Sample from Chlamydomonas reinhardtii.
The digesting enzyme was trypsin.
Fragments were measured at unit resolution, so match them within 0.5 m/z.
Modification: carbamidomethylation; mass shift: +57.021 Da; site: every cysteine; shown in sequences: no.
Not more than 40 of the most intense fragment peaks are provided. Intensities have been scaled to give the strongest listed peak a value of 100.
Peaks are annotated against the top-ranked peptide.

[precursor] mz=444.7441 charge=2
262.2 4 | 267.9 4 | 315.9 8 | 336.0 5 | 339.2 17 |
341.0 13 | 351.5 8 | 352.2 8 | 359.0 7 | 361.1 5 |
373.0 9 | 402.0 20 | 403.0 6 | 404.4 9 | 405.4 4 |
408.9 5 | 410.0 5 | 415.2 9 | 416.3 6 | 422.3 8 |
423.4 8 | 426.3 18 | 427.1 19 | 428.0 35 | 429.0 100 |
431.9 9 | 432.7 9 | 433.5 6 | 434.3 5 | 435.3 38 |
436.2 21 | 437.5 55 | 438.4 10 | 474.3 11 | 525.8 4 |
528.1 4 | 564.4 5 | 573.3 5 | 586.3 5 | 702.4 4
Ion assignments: 262.2 [y2], 361.1 [y3], 474.3 [y4], 573.3 [y5], 702.4 [y6], 315.9 [b3], 415.2 [b4], 528.1 [b5], 435.3 [precursor-H2O^2]
Best hit: DAEVLVSR, very strong
PTMs: none | Theoretical neutral mass: 887.4712 Da | Error: +2.7 ppm | Cleavages seen: 5 of 7 | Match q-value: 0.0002 | Precursor neutral mass: 887.474 Da | Order not fixed by the main ion series: D1-A2, S7-R8